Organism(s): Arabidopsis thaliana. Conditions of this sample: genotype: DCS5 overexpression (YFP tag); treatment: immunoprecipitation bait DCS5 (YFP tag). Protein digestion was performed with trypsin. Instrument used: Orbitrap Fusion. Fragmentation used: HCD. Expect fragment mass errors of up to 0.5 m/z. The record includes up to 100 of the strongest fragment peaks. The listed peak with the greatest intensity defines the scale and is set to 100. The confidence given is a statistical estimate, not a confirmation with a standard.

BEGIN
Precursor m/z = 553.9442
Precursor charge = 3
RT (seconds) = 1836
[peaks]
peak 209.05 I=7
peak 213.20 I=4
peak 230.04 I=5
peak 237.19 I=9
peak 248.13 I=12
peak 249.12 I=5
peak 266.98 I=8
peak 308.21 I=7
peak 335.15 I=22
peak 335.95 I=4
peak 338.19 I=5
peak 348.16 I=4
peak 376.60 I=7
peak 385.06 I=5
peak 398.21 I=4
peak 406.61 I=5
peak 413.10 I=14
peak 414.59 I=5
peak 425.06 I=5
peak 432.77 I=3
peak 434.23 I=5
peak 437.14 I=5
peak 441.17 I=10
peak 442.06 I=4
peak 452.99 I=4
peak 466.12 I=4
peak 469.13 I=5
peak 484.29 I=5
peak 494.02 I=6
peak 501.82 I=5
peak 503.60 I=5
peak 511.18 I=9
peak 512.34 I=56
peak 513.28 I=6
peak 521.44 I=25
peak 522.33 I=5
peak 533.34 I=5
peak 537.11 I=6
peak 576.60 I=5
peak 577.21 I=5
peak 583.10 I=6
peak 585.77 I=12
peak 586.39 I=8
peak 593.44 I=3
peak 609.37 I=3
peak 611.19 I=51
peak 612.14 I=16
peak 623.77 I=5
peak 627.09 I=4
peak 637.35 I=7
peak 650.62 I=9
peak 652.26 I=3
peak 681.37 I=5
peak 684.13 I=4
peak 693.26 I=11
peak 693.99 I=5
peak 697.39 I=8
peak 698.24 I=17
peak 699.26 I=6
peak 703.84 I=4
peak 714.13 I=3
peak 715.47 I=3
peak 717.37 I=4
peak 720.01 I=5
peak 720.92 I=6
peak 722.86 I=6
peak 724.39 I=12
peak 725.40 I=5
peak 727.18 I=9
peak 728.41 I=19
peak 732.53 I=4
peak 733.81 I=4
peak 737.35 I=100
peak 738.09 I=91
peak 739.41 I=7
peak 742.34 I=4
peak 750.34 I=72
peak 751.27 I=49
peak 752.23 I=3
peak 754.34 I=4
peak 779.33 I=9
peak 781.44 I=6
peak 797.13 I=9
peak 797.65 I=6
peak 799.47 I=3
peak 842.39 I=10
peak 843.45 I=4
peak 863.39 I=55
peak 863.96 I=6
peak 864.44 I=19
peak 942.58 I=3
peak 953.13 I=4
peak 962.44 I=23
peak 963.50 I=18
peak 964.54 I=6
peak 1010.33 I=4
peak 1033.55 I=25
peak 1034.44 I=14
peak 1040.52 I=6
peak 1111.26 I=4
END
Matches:
#1 SVSSEHAVIGGDSVSTK (confidence 99%)
Mods: none
Chemical formula: C68H114N20O28
Mass error: -0.2 ppm
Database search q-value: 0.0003
Measured neutral mass: 1658.811 Da
Residues the ladder does not order: S1-V2, G11-D12, T16-K17
Labelled peaks: 248.13 -> y2; 335.15 -> y3; 434.23 -> y4; 521.44 -> y5; 693.26 -> y7; 750.34 -> y8; 863.39 -> y9; 962.44 -> y10; 1033.55 -> y11; 585.77 -> y12 2+; 650.62 -> y13 2+; 737.35 -> y15 2+; 698.24 -> b7; 728.41 -> y15-H2O 2+; 779.33 -> b8-H2O; 522.33 -> y5 13C; 699.26 -> b7 13C; 1034.44 -> y11 13C